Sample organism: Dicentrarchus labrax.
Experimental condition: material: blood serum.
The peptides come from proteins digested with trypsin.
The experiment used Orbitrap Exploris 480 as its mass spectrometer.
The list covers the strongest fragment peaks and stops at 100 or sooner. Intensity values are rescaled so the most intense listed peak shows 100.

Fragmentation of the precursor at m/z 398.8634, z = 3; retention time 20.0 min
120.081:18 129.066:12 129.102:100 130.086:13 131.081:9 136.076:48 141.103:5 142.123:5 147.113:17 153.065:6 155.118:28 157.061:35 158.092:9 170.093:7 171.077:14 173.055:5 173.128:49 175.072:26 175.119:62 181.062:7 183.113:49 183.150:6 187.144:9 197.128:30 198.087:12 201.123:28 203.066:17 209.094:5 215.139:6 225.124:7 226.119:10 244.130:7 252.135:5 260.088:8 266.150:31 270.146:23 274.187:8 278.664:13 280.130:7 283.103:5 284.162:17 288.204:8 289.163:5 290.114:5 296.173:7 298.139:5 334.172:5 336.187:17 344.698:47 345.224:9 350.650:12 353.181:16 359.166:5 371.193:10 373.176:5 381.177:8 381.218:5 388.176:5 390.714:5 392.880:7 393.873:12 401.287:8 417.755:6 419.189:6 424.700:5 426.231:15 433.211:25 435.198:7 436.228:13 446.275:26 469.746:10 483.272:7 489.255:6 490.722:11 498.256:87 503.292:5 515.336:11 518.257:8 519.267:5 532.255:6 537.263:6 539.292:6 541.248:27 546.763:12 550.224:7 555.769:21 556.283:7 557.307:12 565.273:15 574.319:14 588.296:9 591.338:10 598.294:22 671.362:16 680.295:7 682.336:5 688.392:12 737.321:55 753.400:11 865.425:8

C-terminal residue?
Arginine [R].

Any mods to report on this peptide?
No modifications to list.

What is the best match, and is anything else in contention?
LTDKGDEFNR
Confidence: 0.99

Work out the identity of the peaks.
120.081	imm. F
158.092	y1-NH3
175.119	y1
187.144	a2
197.128	b2-H2O
215.139	b2
289.163	y2
424.700	y7-NH3 2+
433.211	y7 2+
436.228	y3
490.722	y8 2+
498.256	b5-NH3
541.248	y9 2+
565.273	y4
680.295	y5
737.321	y6
865.425	y7

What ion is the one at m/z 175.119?
The ion y1 accounts for m/z 175.119: the last residue (R), charge 1+.